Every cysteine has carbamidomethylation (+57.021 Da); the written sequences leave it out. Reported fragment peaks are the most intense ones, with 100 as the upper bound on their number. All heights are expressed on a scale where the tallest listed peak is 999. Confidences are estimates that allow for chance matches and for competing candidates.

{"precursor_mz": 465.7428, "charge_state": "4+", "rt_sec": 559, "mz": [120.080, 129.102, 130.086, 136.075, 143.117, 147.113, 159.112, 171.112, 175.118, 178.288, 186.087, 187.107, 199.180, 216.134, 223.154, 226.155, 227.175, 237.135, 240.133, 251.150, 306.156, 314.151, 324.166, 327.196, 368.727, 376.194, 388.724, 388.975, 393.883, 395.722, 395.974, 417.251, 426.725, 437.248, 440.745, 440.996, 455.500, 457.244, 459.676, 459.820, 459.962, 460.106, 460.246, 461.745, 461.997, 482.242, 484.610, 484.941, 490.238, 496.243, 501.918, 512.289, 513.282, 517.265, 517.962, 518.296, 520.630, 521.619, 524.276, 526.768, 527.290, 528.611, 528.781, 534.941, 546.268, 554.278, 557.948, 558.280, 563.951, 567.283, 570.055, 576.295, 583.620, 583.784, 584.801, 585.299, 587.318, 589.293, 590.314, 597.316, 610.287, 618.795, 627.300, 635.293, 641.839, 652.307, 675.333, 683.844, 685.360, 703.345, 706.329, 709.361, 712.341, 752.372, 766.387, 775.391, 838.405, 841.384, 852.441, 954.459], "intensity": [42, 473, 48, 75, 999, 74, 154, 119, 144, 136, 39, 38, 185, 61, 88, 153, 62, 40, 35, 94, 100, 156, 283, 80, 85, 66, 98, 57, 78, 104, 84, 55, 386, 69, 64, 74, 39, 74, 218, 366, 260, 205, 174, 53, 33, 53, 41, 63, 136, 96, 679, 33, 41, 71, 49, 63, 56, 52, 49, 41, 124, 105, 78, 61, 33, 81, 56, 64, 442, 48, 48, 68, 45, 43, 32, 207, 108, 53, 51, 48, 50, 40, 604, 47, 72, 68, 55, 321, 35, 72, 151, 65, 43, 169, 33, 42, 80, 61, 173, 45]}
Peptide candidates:
1. GISVHISNAEPKHNSNR (near certain)
Modified residues: none
Monoisotopic mass: 1858.9398 Da
Intensity explained: 50%
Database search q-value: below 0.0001
Protein: TAR DNA-binding protein 43 (Tardbp, Q921F2)
Precursor neutral mass: 1858.942 Da
Peaks accounted for:
a2+: 143.117
int(SV-CO): 159.112
b2+: 171.112
y1+: 175.118
int(NA): 186.087
int(SV): 187.107
int(HI-CO): 223.154
int(PK): 226.155
int(VH): 237.135
b3-H2O+: 240.133
int(HI): 251.150
int(SVH-H2O): 306.156
y5++: 314.151
int(SVH): 324.166
y3+: 376.194
y7++: 426.725
int(ISVH): 437.248
y8-H2O++: 482.242
y4+: 490.238
b10-NH3++: 496.243
y13+++: 501.918
y9++: 526.768
y14+++: 534.941
y15+++: 563.951
y10++: 583.784
y11-NH3++: 618.795
y5+: 627.300
y12-NH3++: 675.333
y12++: 683.844
y13++: 752.372
y7+: 852.441

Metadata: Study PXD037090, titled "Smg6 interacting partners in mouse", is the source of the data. Sample: Mus musculus. Sample conditions: material: chromatoid body from testis; genotype: Smg6 germ-cell conditional knockout (Ngn3-Cre); extract: DDX4 immunoprecipitation (chromatoid body isolation). Digestion: trypsin. Acquisition: HCD on LTQ Orbitrap Elite.